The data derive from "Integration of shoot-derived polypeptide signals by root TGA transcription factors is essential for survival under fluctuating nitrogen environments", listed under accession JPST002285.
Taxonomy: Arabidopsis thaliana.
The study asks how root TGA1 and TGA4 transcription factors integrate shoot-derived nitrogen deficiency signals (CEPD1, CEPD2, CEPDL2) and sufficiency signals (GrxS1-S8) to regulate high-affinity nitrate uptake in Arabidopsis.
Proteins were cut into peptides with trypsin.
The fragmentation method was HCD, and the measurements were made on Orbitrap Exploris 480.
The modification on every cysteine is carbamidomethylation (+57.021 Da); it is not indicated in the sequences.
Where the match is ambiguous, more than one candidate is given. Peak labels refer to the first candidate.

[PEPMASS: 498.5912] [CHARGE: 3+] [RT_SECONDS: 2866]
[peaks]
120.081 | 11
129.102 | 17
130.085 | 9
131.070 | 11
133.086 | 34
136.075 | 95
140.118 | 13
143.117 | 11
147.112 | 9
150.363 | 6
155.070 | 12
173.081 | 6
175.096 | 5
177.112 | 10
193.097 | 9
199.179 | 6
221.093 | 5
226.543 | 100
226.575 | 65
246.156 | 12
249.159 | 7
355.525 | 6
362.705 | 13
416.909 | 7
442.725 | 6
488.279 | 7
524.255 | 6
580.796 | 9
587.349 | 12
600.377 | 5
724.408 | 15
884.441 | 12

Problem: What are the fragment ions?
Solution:
* 136.075 = Imm-Y
* 193.097 = a2
* 221.093 = b2
* 246.156 = y2
* 362.705 = y6++
* 442.725 = y7++
* 488.279 = y4
* 524.255 = y8++
* 580.796 = y9++
* 587.349 = y5
* 724.408 = y6
* 884.441 = y7

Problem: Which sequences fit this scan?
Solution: YGILYCHVIEAR, 99%

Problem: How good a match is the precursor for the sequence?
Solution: Computed m/z 498.5905, giving +1.4 ppm error.

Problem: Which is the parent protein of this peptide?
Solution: 12-oxophytodienoate reductase 1 (OPR1, Q8LAH7), residues 264 to 275.

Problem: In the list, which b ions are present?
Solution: b2.